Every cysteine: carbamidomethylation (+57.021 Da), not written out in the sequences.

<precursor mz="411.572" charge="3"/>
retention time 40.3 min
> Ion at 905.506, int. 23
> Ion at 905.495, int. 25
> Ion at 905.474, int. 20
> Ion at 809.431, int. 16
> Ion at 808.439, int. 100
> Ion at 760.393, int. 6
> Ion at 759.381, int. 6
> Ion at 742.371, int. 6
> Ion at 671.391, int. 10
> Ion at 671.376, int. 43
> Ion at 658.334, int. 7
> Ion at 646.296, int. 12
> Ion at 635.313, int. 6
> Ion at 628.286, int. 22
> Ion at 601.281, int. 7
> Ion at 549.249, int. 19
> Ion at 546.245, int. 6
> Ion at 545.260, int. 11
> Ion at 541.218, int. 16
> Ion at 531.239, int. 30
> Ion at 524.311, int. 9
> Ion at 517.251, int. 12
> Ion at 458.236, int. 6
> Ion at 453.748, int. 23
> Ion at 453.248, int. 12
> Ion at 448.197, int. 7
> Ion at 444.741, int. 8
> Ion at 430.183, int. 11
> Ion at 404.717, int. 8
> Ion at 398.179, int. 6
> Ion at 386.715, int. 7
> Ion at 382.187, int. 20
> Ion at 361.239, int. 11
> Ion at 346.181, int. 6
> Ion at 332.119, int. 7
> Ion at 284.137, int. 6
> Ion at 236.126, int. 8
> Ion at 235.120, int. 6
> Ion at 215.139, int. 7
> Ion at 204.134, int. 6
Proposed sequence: TILPHFYTLK
Conf.: almost certain
Theoretical neutral mass: 1231.6965 Da; Bond coverage: 6 of 9; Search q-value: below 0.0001; Protein: 3-hydroxyacyl-ACP dehydratase (D1632_00775, A0A3M7LEU7); Residues: 3-12; Neutral mass: 1231.694 Da
Peak assignments:
ion	m/z
b2	215.14
y3	361.24
internal PHF	382.19
y6²⁺	404.72
y7-NH3²⁺	444.74
internal HFY	448.20
y7²⁺	453.25
y4	524.31
internal HFYT	549.25
internal PHFYT	646.30
y5	671.38
internal PHFYTL	759.38
y6	808.44
y7	905.50

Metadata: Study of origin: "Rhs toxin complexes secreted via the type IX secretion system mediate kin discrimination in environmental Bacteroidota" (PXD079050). Species: Chryseobacterium nematophagum. Sample details: material: culture supernatant (secreted proteins); time: overnight culture; extract: TCA precipitation. Digestion: trypsin. The instrument was timsTOF HT.